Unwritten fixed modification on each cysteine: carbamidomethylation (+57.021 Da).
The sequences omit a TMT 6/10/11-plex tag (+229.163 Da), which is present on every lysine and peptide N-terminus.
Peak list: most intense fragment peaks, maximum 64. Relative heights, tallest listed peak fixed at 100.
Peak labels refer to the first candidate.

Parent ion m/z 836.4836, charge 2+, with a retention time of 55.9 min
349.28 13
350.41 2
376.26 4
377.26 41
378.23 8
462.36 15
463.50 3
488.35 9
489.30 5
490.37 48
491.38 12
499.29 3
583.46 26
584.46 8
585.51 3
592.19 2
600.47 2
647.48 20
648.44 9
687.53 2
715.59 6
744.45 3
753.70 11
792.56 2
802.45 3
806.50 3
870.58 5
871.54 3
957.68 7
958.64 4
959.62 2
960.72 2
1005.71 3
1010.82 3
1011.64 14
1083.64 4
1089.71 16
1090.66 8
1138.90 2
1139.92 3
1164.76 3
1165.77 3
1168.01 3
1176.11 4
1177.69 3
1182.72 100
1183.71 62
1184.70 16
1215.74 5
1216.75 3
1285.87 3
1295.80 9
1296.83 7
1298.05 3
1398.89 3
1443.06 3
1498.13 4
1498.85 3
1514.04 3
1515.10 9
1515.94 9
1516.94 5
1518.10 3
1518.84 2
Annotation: a1+ 349.28, b1+ 377.26, b1+ 13C 378.23, a2+ 462.36, b2+ 490.37, b2+ 13C 491.38, y5+ 583.46, y5+ 13C 584.46, a4+ 687.53, b4+ 715.59, b5+ 802.45, y8+ 870.58, y8+ 13C 871.54, y9+ 957.68, y9+ 13C 958.64, b7+ 960.72, b8+ 1089.71, b8+ 13C 1090.66, y11-H2O+ 1164.76, y11-NH3+ 1165.77, y11+ 1182.72, y11+ 13C 1183.71, b10+ 1285.87, y12+ 1295.80, y12+ 13C 1296.83, b11+ 1398.89
Assignment: FIPQSGTEPVLVR
P(correct): 0.99
Runners-up: n/a
Modified residues: only the fixed ones
Share of listed intensity explained: 68%
From protein: Prolyl endopeptidase (PECAL_3P07890, A0A8J2SMU2)
Residues: 296-308
Protein's organism: Pelagomonas calceolata
Neutral mass: 1670.953 Da

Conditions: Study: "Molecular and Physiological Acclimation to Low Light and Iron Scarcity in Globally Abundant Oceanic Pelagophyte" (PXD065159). Species of origin: Pelagomonas calceolata. Sample details: strain: CCMP1756; material: cells; medium: Aquil synthetic seawater; mixed conditions: iron replete, deplete and resupply at high and low light, day and night, plus pooled reference; fraction: 3. The digest was prepared with trypsin. The mass spectrometer used was LTQ Orbitrap Velos, with CID as the fragmentation method. Fragment tolerance: 0.5 m/z.